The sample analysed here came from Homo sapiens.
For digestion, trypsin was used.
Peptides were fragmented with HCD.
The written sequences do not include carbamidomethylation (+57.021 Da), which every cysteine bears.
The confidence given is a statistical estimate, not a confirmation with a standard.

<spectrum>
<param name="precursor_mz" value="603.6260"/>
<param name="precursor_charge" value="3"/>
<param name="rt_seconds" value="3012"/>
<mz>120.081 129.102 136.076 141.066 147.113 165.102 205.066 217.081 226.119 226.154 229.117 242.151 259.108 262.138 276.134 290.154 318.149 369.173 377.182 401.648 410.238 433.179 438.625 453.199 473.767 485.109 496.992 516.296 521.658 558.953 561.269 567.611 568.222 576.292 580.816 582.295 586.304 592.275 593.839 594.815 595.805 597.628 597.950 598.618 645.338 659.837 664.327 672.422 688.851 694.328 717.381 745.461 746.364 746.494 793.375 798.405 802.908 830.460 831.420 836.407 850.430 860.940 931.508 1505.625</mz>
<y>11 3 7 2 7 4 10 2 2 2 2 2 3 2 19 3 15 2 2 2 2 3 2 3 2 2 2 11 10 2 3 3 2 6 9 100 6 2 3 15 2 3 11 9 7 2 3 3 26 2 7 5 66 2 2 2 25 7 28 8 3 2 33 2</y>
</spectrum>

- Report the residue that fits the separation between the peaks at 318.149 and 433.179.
  The two peaks differ by 115.030; this matches aspartate (D), residue mass 115.027.

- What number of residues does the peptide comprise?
  Its length is 15 residues.

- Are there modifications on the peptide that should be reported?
  Yes, list oxidation on M1.

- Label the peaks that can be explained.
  {"120.081": "imm. F", "129.102": "y1-H2O", "141.066": "b2-CH4SO", "147.113": "y1", "205.066": "b2", "217.081": "int(SE)", "229.117": "int(LD)", "276.134": "int(FQ)", "290.154": "a3", "318.149": "b3", "433.179": "b4", "516.296": "y8^2", "580.816": "y9^2", "582.295": "prec-CH4SO^3", "597.628": "prec-H2O^3", "597.950": "prec-NH3^3", "645.338": "y10^2", "688.851": "y11^2", "694.328": "b12^2", "746.364": "y12^2", "802.908": "y13^2", "831.420": "y14^2"}

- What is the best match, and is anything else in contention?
  M[+15.9949]GLDSEEGWRPLFQK 0.99

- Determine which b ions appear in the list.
  b2, b3, b4 and b12.

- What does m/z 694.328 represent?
  m/z: 694.328 | Ion: b12^2 | Description: the first 12 residues (MGLDSEEGWRPL), charge 2+